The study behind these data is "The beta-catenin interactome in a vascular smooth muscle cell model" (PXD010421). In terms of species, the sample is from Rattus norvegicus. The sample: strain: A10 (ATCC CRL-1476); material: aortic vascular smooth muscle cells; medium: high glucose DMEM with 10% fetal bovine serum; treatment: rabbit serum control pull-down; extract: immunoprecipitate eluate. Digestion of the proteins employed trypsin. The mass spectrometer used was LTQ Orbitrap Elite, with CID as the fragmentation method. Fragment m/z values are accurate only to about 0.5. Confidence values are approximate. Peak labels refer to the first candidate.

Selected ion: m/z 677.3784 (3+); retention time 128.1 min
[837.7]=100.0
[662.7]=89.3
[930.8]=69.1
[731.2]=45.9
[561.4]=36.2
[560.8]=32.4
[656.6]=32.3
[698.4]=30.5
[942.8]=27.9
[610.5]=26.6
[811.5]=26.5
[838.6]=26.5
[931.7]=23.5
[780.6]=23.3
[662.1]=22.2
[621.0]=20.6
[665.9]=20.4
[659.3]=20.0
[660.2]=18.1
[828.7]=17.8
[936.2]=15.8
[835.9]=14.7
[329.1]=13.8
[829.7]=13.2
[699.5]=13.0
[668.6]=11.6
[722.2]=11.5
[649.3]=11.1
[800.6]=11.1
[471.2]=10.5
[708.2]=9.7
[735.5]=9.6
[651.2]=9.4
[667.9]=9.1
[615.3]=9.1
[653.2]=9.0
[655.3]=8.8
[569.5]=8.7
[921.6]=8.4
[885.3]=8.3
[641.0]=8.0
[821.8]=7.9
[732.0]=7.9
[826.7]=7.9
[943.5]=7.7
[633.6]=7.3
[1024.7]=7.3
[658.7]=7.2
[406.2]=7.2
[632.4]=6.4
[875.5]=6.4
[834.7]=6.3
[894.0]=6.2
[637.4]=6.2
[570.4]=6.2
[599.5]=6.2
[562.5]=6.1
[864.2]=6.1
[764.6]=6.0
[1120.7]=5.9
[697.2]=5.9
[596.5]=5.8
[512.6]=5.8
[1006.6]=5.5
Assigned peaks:
y5 561.4
y6 +H 698.4
y7 +L 811.5
y9 +NV 1024.7
y10²⁺ +L 569.5
y12²⁺ +SV 662.7
y13²⁺ +H 731.2
y14²⁺ +V 780.6
y15²⁺ +N 837.7
y16²⁺ +W 930.8
y16³⁺ 621.0
b3 +[+57.0215]-IWN 471.2
b8 1006.6
b9²⁺ +N 560.8
b10²⁺ +V 610.5
b12²⁺ +LH 735.5
b14²⁺ +SL 835.9
b15²⁺ +V 885.3
b16²⁺ +D 942.8
y15-H2O²⁺ 828.7
y16-H2O²⁺ 921.6
b7-H2O 875.5
a2 329.1
y5 13C 562.5
y6 13C 699.5
Call: [+57.0215]-IWNVHSVLNVLHSLVDK [85%]
PTMs: carbamidomethylation on the N-terminus
Molecular formula: C93H148N26O25
Precursor error: +1.2 ppm
Source protein: Eukaryotic translation initiation factor 3 subunit L (Eif3l, A0A8I5ZLD0)
Species: Rattus norvegicus
Residues the ladder does not order: S6-V7, S13-L14